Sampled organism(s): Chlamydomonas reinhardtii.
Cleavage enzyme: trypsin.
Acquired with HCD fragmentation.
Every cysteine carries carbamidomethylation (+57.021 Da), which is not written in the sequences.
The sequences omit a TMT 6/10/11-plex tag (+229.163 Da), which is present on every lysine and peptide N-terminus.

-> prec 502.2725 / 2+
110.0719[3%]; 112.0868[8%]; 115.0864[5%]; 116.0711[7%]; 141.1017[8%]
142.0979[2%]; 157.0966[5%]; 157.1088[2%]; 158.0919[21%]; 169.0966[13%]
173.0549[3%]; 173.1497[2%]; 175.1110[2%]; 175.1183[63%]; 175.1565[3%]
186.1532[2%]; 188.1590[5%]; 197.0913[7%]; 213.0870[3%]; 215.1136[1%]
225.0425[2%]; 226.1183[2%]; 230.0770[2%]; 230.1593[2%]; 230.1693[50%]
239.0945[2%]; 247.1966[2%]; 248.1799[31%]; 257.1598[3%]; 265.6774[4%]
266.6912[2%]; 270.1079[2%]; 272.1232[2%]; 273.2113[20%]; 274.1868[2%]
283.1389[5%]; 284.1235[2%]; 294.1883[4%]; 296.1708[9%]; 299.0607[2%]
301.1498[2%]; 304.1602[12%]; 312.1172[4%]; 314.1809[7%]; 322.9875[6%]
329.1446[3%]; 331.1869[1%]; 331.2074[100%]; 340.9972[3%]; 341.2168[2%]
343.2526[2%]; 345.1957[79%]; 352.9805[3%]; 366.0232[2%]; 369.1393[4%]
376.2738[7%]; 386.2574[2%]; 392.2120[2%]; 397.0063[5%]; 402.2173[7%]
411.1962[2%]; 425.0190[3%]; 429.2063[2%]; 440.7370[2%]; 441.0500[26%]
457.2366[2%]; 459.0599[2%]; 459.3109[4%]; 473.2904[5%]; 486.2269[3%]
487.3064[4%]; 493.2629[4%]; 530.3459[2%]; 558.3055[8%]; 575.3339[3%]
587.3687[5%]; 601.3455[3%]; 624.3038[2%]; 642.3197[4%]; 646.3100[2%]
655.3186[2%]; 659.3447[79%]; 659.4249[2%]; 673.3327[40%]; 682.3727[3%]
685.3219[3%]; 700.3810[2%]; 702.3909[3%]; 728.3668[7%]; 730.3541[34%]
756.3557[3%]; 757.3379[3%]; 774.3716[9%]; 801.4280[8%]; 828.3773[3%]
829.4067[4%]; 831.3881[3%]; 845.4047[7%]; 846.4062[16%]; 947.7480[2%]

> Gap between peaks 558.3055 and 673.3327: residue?
A gap of 115.0272 fits aspartate (D), residue mass 115.0269.

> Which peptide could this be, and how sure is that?
N(deam)GVGDGVR
Estimated confidence: confident
Lower-ranked matches: none close

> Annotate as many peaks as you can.
y1 (175.1183), y2 (274.1868), y3 (331.2074), y7 (659.3447), b1 (345.1957), b2 (402.2173), b4 (558.3055), b5 (673.3327), b6 (730.3541), y1-H2O (157.1088), y1-NH3 (158.0919), y2-NH3 (257.1598), y3-NH3 (314.1809), y4-NH3 (429.2063), y5-NH3 (486.2269), y7-NH3 (642.3197), b5-H2O (655.3186), a3 (473.2904), p-H2O^2+ (493.2629), internal GV (157.0966), internal GD (173.0549), internal GDG (230.0770), internal VGD (272.1232), internal GVGD (329.1446), Imm-R-NH3 (112.0868), whole tag (230.1693)

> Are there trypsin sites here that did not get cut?
No missed cleavages.

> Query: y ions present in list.
y1, y2, y3 and y7.

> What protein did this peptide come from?
EFHB C-terminal EF-hand domain-containing protein (CHLRE_18g749947v5, A0A2K3CNK8), residues 203 to 210.